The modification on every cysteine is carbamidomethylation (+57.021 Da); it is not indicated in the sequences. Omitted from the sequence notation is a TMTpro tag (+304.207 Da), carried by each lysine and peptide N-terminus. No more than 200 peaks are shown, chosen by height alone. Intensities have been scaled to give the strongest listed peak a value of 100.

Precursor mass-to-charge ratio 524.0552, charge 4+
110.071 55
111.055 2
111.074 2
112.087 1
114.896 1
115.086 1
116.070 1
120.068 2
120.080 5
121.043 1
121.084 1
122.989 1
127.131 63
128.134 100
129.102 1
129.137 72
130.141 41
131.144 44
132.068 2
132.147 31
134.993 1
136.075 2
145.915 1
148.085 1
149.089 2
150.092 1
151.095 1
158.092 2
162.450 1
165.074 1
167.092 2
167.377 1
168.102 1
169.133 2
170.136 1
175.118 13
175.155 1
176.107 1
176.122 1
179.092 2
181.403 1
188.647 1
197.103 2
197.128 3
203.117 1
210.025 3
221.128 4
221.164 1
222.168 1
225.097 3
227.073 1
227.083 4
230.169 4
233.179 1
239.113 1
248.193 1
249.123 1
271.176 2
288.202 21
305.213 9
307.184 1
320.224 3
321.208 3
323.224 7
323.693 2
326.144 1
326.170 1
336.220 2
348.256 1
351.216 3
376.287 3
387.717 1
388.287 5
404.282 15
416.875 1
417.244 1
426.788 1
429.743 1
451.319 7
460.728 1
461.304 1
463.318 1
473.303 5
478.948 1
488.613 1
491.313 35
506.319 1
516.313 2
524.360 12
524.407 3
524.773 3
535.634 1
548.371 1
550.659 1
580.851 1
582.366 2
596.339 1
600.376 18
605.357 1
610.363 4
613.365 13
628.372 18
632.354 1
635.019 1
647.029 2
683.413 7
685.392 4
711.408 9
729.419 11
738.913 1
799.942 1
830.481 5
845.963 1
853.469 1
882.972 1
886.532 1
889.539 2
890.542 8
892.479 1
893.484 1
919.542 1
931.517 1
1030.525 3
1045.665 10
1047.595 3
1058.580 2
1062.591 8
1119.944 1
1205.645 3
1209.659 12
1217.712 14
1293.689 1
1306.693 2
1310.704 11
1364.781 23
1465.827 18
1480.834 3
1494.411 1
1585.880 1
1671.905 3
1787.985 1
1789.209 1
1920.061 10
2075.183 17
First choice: VSHTFGDKPVELR, probability 50%; else VSHTFGDKPVEIR, probability 50%
Leucine and isoleucine cannot be told apart here.
Precursor neutral mass: 2092.192 Da
Assignments, taking the likeliest candidate:
  128.134 tag reporter
  129.137 tag reporter
  127.131 tag reporter
  110.071 immonium H
  131.144 tag reporter
  130.141 tag reporter
  491.313 b2+
  132.147 tag reporter
  1364.781 y9+
  288.202 y2+
  628.372 b3+
  600.376 a3+
  1465.827 y10+
  404.282 b1+
  1217.712 y8+
  175.118 y1+
  613.365 y5+
  729.419 b4+
  1045.665 y6+
  305.213 tag ion
  711.408 b4-H2O+
  120.080 immonium F
  473.303 b2-H2O+
  221.128 int. TF-CO
  610.363 b3-H2O+
  1480.834 b8+
  376.287 a1+
  225.097 int. SH
  197.128 int. PV
  1030.525 b7-H2O+
  1671.905 y12-H2O+
  169.133 int. PV-CO
  158.092 y1-NH3+
  197.103 int. SH-CO
  271.176 y2-NH3+
  516.313 y4+
  111.074 immonium H M+1
  1787.985 b11-H2O+
  326.170 int. PVE
  605.357 int. GDK
  249.123 int. TF
  580.851 y7++
  112.087 immonium R-NH3
  417.244 y3+
  463.318 a2+
  307.184 y5++
  596.339 y5-NH3+
  176.122 y1+ M+1
  326.144 int. SHT
  429.743 b5-H2O++
  121.084 immonium F M+1
  239.113 int. HT
  170.136 int. PV-CO M+1

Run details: The digestion used trypsin. The measurements were made on Orbitrap Exploris 480. Peaks come from MaxQuant's processed lists, in which most multiply charged fragments are given as 1+.